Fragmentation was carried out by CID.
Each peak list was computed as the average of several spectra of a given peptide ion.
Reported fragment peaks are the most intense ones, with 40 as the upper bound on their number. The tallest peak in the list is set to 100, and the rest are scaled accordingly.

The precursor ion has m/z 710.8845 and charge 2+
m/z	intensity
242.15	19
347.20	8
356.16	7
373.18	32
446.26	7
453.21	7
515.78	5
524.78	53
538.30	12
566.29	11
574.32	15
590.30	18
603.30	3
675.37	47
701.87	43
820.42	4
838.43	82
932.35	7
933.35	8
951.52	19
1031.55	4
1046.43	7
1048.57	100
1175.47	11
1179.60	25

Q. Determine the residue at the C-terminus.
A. Arginine, i.e. R.

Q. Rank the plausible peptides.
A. QLMPIYTQVATR (near certain, 99%)

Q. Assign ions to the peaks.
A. {"242.15": "b2", "347.20": "y3", "356.16": "b3-NH3", "373.18": "b3", "446.26": "y4", "453.21": "b4-NH3", "515.78": "y9-H2O 2+", "524.78": "y9 2+", "566.29": "b5-NH3", "574.32": "y5", "590.30": "y10 2+", "603.30": "PIYTQ internal", "675.37": "y6", "701.87": "p-H2O 2+", "820.42": "y7-H2O", "838.43": "y7", "951.52": "y8", "1048.57": "y9", "1179.60": "y10"}

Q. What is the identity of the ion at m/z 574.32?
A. m/z 574.32 is y5: the last 5 residues (QVATR), charge 1+.

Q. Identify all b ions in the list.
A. b2 and b3.

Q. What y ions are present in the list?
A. y3, y4, y5, y6, y7, y8, y9 and y10.

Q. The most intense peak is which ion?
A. The signal at m/z 1048.57 is annotated y9: the last 9 residues (PIYTQVATR), charge 1+.